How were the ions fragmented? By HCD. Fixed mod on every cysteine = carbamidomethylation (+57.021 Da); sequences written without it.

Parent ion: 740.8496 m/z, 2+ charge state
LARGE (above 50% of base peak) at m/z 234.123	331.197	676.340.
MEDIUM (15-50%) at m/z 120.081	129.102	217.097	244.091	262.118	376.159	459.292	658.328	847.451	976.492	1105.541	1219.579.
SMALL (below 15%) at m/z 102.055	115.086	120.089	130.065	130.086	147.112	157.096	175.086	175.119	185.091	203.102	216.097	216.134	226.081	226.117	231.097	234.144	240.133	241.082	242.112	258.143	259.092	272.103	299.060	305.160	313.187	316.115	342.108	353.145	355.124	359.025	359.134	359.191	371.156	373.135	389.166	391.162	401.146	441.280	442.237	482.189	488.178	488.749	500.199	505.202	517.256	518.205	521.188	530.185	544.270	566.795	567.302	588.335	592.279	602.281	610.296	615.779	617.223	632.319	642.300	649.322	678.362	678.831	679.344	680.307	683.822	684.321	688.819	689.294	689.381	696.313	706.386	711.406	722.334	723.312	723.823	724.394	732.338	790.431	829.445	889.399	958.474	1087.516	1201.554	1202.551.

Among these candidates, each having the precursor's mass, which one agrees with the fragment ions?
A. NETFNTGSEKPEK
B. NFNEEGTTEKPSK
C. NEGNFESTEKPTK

It's B: NFNEEGTTEKPSK.

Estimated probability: 0.99
Assignments: 147.112 -> y1, 234.144 -> y2, 331.197 -> y3, 459.292 -> y4, 588.335 -> y5, 689.381 -> y6, 790.431 -> y7, 847.451 -> y8, 976.492 -> y9, 488.749 -> y9²⁺, 1105.541 -> y10, 1219.579 -> y11, 610.296 -> y11²⁺, 683.822 -> y12²⁺, 262.118 -> b2, 376.159 -> b3, 505.202 -> b4, 129.102 -> y1-H2O, 130.086 -> y1-NH3, 216.134 -> y2-H2O, 313.187 -> y3-H2O, 441.280 -> y4-H2O, 829.445 -> y8-H2O, 958.474 -> y9-H2O, 1087.516 -> y10-H2O, 544.270 -> y10-H2O²⁺, 1201.554 -> y11-H2O, 1202.551 -> y11-NH3, 359.134 -> b3-NH3, 488.178 -> b4-NH3, 617.223 -> b5-NH3, 234.123 -> a2, 732.338 -> parent-NH3²⁺, 157.096 -> internal-PS-CO, 185.091 -> internal-PS, 203.102 -> internal-TT, 216.097 -> internal-NE-CO, 226.081 -> internal-NE-H2O, 231.097 -> internal-TE, 240.133 -> internal-EK-H2O, 241.082 -> internal-EE-H2O, 244.091 -> internal-NE, 258.143 -> internal-EK, 259.092 -> internal-EE, 316.115 -> internal-EEG, 355.124 -> internal-NEE-H2O, 359.191 -> internal-TEK, 373.135 -> internal-NEE, 389.166 -> internal-EGTT, 391.162 -> internal-FNE, 102.055 -> E immonium, 120.081 -> F immonium, 684.321 -> y12²⁺ isotope